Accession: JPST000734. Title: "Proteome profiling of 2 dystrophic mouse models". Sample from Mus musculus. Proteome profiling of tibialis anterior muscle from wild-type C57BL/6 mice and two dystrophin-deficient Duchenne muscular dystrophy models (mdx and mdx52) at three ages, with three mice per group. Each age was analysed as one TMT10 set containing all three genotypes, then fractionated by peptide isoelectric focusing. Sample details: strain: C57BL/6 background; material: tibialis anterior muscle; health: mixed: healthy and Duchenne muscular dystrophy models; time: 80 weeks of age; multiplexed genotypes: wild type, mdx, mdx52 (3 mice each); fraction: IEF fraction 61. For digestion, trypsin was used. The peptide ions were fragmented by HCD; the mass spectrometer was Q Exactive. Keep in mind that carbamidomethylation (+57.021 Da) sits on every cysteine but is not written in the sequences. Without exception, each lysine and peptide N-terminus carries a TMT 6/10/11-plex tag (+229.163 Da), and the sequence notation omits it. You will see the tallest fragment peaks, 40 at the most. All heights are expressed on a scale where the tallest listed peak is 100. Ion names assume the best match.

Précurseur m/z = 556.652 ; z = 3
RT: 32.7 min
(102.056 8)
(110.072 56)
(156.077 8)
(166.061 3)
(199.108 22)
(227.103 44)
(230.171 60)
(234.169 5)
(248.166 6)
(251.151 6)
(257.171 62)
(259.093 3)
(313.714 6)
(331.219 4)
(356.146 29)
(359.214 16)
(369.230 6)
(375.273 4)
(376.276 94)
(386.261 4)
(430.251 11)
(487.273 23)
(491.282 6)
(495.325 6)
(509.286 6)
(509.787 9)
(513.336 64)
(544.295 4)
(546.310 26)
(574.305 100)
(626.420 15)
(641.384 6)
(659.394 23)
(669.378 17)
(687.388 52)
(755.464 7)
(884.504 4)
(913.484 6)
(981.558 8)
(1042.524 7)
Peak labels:
y1 +K: 376.28
y2 +H: 513.34
y2++: 257.17
y3 +L: 626.42
y3++: 313.71
y4 +E: 755.46
y5 +E: 884.50
y6 +P: 981.56
y6++: 491.28
b1 +E: 359.21
b2 +A: 430.25
b3 +G: 487.27
b4 +S: 574.31
b5 +I: 687.39
b7 +PE: 913.48
b8 +E: 1042.52
y2-H2O: 495.33
y4-H2O++: 369.23
b5-H2O: 669.38
a1: 331.22
a4: 546.31
a5: 659.39
internal PE-CO: 199.11
internal PE: 227.10
internal LH: 251.15
internal EE: 259.09
internal PEE: 356.15
immonium E: 102.06
immonium H: 110.07
intact tag: 230.17
Candidate: EAGSIPEELHK, near certain
Explained intensity: 93% | Backbone bonds with an ion: 10 of 10 | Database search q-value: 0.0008 | Organism: Mus musculus | Measured neutral mass: 1666.934 Da | Residues whose order the peaks leave open: none